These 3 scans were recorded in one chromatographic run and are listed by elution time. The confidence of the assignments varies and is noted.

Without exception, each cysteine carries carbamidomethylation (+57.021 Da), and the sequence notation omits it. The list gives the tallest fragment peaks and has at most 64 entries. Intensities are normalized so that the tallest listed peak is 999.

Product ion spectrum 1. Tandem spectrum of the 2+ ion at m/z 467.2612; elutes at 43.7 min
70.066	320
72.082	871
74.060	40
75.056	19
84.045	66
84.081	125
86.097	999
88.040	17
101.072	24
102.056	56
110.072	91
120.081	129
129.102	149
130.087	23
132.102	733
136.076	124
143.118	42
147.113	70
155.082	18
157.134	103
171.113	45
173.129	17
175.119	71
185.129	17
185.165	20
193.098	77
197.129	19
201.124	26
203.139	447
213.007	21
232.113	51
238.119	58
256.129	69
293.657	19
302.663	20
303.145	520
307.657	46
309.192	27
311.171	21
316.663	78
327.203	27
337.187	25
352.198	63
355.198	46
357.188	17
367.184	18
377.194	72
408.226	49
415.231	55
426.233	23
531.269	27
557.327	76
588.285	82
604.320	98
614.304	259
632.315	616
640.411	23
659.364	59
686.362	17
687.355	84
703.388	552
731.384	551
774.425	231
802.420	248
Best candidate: MAVTN[Deamidated]LKR (confidence 35%)
Precursor neutral mass: 932.508 Da
Ions assigned: 72.08 is immonium V, 74.06 is immonium T, 84.08 is immonium K-NH3, 86.10 is immonium L/I, 175.12 is y1

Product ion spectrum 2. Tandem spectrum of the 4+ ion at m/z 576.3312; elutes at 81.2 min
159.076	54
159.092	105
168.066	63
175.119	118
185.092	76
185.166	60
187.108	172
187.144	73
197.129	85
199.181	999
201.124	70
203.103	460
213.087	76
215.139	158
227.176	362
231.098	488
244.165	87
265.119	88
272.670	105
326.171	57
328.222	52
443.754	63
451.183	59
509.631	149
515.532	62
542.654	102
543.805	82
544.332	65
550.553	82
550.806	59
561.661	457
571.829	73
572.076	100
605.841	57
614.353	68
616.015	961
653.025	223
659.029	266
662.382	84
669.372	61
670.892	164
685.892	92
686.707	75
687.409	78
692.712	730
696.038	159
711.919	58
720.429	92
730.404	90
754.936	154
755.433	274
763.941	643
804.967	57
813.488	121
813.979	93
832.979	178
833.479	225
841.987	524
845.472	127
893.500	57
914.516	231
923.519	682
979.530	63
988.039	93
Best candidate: LLTEYGVSVLVLEARDRVGGR (confidence 99%)
Monoisotopic mass: 2301.2805 Da
Protein match: Amine oxidase [flavin-containing] A (MAOA, P21397)
Precursor neutral mass: 2301.296 Da
Ions assigned: 175.12 is y1, 187.11 is VS internal, 187.14 is LT-CO internal, 197.13 is LT-H2O internal, 199.18 is a2, 203.10 is TE-CO internal, 213.09 is TE-H2O internal, 215.14 is LT internal, 227.18 is b2, 231.10 is TE internal, 272.67 is y5(2+), 328.22 is b3, 443.75 is y8(2+), 451.18 is TEYG internal, 509.63 is y14(3+), 542.65 is y15(3+), 544.33 is y5, 561.66 is y16(3+), 571.83 is precursor-H2O(4+), 572.08 is precursor-NH3(4+), 605.84 is y11-NH3(2+), 614.35 is y11(2+), 616.02 is y17(3+), 659.03 is y18(3+), 662.38 is y12-NH3(2+), 670.89 is y12(2+), 692.71 is y19(3+), 711.92 is y13-NH3(2+), 720.43 is y13(2+), 730.40 is y20(3+), 754.94 is y14-H2O(2+), 755.43 is y14-NH3(2+), 763.94 is y14(2+), 804.97 is y15-NH3(2+), 832.98 is y16-H2O(2+), 833.48 is y16-NH3(2+), 841.99 is y16(2+), 914.52 is y17-H2O(2+), 923.52 is y17(2+), 979.53 is y18-NH3(2+), 988.04 is y18(2+)

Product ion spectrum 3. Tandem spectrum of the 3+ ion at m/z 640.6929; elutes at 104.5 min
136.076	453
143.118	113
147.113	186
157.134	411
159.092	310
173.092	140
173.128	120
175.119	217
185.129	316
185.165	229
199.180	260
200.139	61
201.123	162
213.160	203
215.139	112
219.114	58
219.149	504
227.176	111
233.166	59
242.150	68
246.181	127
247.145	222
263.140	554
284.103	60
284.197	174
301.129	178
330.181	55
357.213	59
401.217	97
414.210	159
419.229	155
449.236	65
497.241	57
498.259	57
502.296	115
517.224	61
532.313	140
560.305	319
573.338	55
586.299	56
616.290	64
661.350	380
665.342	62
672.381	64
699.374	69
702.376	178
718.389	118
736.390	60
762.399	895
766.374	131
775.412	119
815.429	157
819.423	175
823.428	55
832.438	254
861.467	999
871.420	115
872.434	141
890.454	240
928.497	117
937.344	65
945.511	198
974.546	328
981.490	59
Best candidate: FVTAIWNLLVTTGQEVK with an M+1 precursor (confidence 90%)
Monoisotopic mass: 1918.0564 Da
Protein match: Exportin-2 (CSE1L, P55060)
Precursor neutral mass: 1919.057 Da (M+1 peak)
Ions assigned: 147.11 is y1, 157.13 is AI-CO internal, 159.09 is immonium W, 173.09 is TA internal, 173.13 is VT-CO internal, 185.13 is AI internal, 185.17 is LV-CO internal, 199.18 is LL-CO internal, 201.12 is VT internal, 213.16 is LV internal, 219.15 is a2, 227.18 is LL internal, 246.18 is y2, 247.15 is b2, 301.13 is WN internal, 330.18 is b3-H2O, 357.21 is y3-H2O, 401.22 is b4-H2O, 414.21 is IWN internal, 419.23 is b4, 532.31 is b5, 560.31 is y5, 661.35 is y6, 718.39 is b6, 762.40 is y7, 832.44 is b7, 861.47 is y8, 928.50 is b8-NH3, 945.51 is b8, 974.55 is y9

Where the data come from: The sample was obtained from Homo sapiens. Conditions of this sample: material: lung tissue; clinical group: lung adenocarcinoma tumor; method: nanoLC-MS/MS, Q Exactive Plus, data-dependent, label-free. Enzyme: trypsin. The experiment used HCD for fragmentation.